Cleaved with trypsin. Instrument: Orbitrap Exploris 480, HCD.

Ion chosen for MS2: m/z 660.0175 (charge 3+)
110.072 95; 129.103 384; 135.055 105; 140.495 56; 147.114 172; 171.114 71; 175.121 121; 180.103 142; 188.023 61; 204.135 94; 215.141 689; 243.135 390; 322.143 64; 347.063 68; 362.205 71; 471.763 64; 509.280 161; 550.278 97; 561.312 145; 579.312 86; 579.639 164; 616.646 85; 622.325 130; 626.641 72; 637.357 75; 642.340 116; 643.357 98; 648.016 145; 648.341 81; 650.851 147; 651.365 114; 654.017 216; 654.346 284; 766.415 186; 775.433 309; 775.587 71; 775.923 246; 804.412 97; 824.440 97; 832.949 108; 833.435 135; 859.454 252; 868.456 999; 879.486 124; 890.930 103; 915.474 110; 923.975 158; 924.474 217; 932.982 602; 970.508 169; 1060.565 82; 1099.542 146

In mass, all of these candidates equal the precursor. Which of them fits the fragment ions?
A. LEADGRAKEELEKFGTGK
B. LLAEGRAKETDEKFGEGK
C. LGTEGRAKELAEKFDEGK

Option A. Matching b and y ions: 15 for A, 3 for B and 4 for C.

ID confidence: 99%
Fragment ions: 129.103 = y1-18, 147.114 = y1, 204.135 = y2, 215.141 = a2, 243.135 = b2, 362.205 = y4, 509.280 = y5, 550.278 = b10^2+, 579.312 = y16^3+, 622.325 = y17^3+, 637.357 = y6, 654.017 = prec-18^3+, 654.346 = prec-17^3+, 766.415 = y7, 775.433 = y14^2+, 824.440 = b8-17, 832.949 = y15^2+, 859.454 = y16-18^2+, 868.456 = y16^2+, 879.486 = y8, 923.975 = y17-18^2+, 924.474 = y17-17^2+, 932.982 = y17^2+, 970.508 = b9, 1099.542 = b10